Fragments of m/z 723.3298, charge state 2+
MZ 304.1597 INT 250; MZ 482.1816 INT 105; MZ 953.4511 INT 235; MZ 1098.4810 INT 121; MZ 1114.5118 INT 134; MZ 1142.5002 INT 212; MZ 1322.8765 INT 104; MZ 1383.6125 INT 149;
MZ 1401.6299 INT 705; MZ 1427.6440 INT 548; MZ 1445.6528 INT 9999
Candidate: TGTAEMSSILEER with a sodium ion in place of a proton (+21.982 Da) (unlocalised) (prob. 0.40)
Neutral mass: 1444.645 Da
Ion assignments:
304.1597 → y2
482.1816 → b5
1142.5002 → b11
1098.4810 → y9-NH3
1114.5118 → a11
1445.6528 → p

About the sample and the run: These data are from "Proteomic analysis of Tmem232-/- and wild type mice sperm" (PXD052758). organism=Mus musculus. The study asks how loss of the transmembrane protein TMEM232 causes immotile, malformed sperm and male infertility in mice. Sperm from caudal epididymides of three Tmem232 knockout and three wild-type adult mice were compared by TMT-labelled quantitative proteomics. Recorded for this sample: material: sperm from caudal epididymis; time: 8 weeks old; multiplexed genotypes: Tmem232 knockout and wild type. Protease used: trypsin. The measurements were made on timsTOF Pro. The software merged each recognised isotope cluster into one peak at charge 1.